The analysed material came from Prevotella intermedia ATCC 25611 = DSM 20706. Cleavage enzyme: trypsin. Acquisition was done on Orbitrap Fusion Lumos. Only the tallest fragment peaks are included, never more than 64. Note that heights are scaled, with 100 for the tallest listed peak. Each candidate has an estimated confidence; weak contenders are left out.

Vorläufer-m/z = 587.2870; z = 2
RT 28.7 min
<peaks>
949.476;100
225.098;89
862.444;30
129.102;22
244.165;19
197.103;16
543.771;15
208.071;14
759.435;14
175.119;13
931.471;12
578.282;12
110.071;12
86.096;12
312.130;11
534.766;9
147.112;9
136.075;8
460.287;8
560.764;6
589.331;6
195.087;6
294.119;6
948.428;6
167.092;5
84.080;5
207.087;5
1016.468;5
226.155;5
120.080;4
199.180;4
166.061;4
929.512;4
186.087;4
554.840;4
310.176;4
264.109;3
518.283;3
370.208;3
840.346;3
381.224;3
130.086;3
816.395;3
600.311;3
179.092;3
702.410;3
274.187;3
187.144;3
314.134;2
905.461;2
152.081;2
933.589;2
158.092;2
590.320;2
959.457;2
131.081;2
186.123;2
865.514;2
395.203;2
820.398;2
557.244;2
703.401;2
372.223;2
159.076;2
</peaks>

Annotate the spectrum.
949.48 -> y9 | 225.10 -> b2 | 862.44 -> y8 | 197.10 -> a2 | 543.77 -> y10^2+ | 759.44 -> y7 | 175.12 -> y1 | 931.47 -> y9-H2O | 578.28 -> p-H2O^2+ | 110.07 -> H immonium | 86.10 -> L/I immonium | 312.13 -> b3 | 534.77 -> y10-H2O^2+ | 460.29 -> y4 | 589.33 -> y5 | 294.12 -> b3-H2O | 207.09 -> b2-H2O | 702.41 -> y6 | 158.09 -> y1-NH3 | 372.22 -> y3-NH3

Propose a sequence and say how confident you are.
SHSCGLEATLR
Reliability: almost certain
Also possible: none found

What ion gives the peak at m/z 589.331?
For m/z 589.331, the assignment is y5: the last 5 residues (EATLR), charge 1+.

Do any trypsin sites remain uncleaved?
Missed sites: 0.